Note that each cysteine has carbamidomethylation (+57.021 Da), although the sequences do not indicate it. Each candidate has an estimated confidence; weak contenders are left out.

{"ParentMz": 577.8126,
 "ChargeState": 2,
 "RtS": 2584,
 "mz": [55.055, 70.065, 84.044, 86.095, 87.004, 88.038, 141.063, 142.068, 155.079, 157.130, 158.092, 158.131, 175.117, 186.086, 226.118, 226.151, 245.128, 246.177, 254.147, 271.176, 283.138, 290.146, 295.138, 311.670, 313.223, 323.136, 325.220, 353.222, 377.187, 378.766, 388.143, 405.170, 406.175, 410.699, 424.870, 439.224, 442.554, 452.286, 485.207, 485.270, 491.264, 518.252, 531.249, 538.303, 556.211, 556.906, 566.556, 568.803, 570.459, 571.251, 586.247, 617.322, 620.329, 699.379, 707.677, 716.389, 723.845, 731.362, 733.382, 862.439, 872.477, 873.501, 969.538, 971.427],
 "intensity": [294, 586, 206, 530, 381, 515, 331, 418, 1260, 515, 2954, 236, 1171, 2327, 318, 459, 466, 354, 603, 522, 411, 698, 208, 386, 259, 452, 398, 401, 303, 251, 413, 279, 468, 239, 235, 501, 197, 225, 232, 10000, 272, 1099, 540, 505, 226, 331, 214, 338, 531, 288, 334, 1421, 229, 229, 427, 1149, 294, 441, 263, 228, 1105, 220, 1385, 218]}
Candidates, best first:
#1 NAPGVVVIDDR | 99%
Explained intensity: 70%; Bonds covered: 8 of 10; Precursor neutral mass: 1153.611 Da; Residues whose order the peaks leave open: N1-A2, G4-V5
Ions assigned:
70.065,imm. P
86.095,imm. L/I
88.038,imm. D
155.079,PG internal
158.092,a2
175.117,y1
186.086,b2
226.118,APG internal
254.147,PGV internal
283.138,b3
290.146,y2
323.136,b4-17
388.143,y3-17
405.170,y3
439.224,b5
452.286,PGVVV internal
485.270,y9(2+)
518.252,y4
538.303,b6
568.803,precursor-18(2+)
617.322,y5
620.329,b7-17
716.389,y6
872.477,y8
969.538,y9

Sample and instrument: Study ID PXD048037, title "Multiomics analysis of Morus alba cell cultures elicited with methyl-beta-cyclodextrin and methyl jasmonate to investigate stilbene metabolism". Organism: Morus alba. Conditions of this sample: material: suspension culture cells; extract: total protein, phenol extraction, tryptic digest. Protease used: trypsin. Spectra from 6550 iFunnel Q-TOF LC/MS, fragmentation method CID.